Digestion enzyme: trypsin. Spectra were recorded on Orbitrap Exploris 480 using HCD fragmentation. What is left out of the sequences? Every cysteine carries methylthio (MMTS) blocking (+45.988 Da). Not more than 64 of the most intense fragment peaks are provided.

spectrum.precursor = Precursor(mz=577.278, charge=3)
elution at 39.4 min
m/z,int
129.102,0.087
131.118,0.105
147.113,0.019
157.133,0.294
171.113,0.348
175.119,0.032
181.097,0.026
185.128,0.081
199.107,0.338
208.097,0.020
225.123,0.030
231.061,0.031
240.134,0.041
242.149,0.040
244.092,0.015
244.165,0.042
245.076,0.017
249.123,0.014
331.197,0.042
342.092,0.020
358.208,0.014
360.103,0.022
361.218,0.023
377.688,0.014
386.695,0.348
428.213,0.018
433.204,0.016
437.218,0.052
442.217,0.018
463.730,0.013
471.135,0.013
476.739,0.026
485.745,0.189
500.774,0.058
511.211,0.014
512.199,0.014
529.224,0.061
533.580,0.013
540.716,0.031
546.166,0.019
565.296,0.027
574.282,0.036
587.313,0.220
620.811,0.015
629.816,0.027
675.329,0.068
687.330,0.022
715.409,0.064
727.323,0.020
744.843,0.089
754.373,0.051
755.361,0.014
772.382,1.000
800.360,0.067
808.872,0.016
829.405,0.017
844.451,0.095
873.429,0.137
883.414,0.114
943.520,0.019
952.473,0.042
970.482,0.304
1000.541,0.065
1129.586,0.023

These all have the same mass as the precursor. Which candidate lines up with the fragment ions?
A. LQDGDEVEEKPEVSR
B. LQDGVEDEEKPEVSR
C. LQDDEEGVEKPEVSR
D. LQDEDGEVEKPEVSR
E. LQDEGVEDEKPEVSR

LQDDEEGVEKPEVSR (C). Count of matched b and y ions: 11 for A, 10 for B, 16 for C, 13 for D and 10 for E.

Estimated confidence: 0.99
Assignments: 175.119: y1 | 225.123: b2-NH3 | 242.149: b2 | 358.208: y6++ | 361.218: y3 | 500.774: y9++ | 565.296: y10++ | 587.313: y5 | 620.811: y11-H2O++ | 629.816: y11++ | 687.330: y12++ | 715.409: y6 | 744.843: y13++ | 800.360: y14-NH3++ | 808.872: y14++ | 844.451: y7 | 943.520: y8 | 1000.541: y9 | 1129.586: y10